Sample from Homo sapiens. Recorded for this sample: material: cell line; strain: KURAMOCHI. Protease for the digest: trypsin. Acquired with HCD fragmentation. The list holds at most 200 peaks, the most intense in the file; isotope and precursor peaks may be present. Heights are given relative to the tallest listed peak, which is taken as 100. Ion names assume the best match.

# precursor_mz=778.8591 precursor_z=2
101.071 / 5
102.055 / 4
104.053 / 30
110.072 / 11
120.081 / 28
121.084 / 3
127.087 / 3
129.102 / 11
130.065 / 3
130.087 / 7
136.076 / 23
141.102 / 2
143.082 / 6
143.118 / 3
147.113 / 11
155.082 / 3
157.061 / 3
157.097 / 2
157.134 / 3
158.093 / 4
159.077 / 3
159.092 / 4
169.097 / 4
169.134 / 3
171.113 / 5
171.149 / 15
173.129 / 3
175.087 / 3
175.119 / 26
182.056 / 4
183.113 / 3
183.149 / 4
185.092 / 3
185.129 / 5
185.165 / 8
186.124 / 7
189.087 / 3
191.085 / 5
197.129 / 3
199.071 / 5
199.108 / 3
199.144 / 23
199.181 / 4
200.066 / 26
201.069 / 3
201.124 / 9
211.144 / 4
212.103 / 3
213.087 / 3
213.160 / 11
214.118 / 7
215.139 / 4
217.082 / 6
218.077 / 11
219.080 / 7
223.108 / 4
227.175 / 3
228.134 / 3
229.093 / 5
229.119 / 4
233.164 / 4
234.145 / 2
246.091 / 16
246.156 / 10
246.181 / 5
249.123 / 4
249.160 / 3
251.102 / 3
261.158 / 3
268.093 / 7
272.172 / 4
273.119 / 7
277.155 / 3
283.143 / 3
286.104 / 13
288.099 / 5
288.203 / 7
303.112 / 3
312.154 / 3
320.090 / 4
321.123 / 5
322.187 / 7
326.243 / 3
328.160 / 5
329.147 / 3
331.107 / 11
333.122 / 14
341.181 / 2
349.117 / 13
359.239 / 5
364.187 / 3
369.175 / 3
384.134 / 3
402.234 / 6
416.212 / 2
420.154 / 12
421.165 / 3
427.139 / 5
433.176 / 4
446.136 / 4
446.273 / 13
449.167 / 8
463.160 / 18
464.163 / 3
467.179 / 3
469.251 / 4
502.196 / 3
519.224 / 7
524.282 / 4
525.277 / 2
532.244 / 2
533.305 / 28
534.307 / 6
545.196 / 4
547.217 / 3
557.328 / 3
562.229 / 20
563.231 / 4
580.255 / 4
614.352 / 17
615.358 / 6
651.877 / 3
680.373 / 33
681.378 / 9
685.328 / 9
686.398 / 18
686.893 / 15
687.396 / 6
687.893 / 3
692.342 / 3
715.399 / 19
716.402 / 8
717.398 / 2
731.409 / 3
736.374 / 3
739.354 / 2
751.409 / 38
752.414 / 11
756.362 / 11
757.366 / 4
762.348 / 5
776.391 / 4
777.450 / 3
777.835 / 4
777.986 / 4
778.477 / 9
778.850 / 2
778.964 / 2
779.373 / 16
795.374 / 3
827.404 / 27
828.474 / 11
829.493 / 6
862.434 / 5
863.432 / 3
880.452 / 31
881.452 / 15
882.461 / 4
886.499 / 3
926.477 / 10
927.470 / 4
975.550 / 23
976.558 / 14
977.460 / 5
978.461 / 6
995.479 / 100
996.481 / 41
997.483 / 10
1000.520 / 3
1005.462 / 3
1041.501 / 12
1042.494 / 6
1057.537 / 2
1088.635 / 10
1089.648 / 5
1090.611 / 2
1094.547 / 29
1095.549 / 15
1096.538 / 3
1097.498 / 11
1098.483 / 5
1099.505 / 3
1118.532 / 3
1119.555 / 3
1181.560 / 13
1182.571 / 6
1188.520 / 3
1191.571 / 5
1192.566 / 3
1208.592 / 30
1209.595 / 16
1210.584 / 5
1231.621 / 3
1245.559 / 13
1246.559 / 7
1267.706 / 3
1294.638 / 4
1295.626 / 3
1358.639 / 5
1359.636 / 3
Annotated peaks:
y1: 175.119
y2: 246.156
y3: 359.239
y4: 446.273
y5: 533.305
y6: 680.373
y7: 751.409
y8: 880.452
y9: 995.479
y10: 1094.547
y11: 1208.592
b2: 218.077
b3: 349.117
b4: 463.160
b5: 562.229
y1-NH3: 158.093
y8-H2O: 862.434
y9-H2O: 977.460
y9-NH3: 978.461
y11-NH3: 1191.571
b2-H2O: 200.066
b3-H2O: 331.107
b4-NH3: 446.136
a3: 321.123
parent²⁺: 778.850
int. LA-CO: 157.134
int. SL-CO: 173.129
int. SL-H2O: 183.113
int. LA: 185.129
int. NV-CO: 186.124
int. SM-CO: 191.085
int. SM-H2O: 201.069
int. SL: 201.124
int. NV: 214.118
int. SM: 219.080
int. MN: 246.091
int. NVD: 329.147
int. SMN: 333.122
imm(E): 102.055
imm(M): 104.053
imm(F): 120.081
imm(F) iso1: 121.084
b4 iso1: 464.163
y5 iso1: 534.307
b5 iso1: 563.231
y6 iso1: 681.378
y7 iso1: 752.414
y8-H2O iso1: 863.432
y8 iso1: 881.452
y8 iso2: 882.461
y9 iso1: 996.481
y9 iso2: 997.483
y10 iso1: 1095.549
y11-NH3 iso1: 1192.566
y11 iso1: 1209.595
Candidate sequences:
#1 [Carbamyl]-SSMNVDEAFSSLAR, probability 0.99
Modified residues: carbamylation on the N-terminus | Elemental formula: C63H101N19O25S | Calculated mass: 1555.6937 Da | Mass error: +6.4 ppm | Share of listed intensity explained: 48% | Backbone bonds with an ion: 12 of 13 | Precursor neutral mass: 1555.704 Da | Residues the ladder does not order: S1-S2
Another precursor seems to contribute: DTSYLFITGPDVVK (2+), giving y1 147.113, b2 217.082, y2 246.181, b4 467.179, y5 557.328, y6 614.352, y7 715.399, y9 975.550, y10 1088.635